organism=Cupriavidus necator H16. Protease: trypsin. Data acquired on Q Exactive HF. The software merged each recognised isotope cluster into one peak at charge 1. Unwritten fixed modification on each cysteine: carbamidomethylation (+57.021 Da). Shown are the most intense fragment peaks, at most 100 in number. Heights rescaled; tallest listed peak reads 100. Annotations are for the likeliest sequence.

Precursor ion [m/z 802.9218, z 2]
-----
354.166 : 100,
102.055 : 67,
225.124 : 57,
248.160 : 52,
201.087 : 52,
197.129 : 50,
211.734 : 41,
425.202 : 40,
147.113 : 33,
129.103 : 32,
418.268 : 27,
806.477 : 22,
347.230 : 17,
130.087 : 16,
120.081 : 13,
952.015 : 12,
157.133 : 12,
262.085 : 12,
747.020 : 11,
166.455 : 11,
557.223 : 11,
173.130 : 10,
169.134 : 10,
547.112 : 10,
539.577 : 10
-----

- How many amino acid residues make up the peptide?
  Residues: 15.

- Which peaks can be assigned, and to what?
  147.113: y1 | 248.160: y2 | 347.230: y3 | 418.268: y4 | 806.477: y8 | 225.124: b2 | 354.166: b3 | 425.202: b4 | 129.103: y1-18 | 130.087: y1-17 | 197.129: a2 | 201.087: internal-EA | 262.085: internal-NM[Oxidation] | 102.055: imm E | 120.081: imm F

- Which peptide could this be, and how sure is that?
  [Gln->pyro-Glu]-QIEALNM[Oxidation]GAFLAVTK - confident

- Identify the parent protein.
  Probable cytosol aminopeptidase (pepA, Q0K7F5), residues 242 to 256.

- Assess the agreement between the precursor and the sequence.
  The error is +0.7 ppm relative to the theoretical m/z of 802.9213.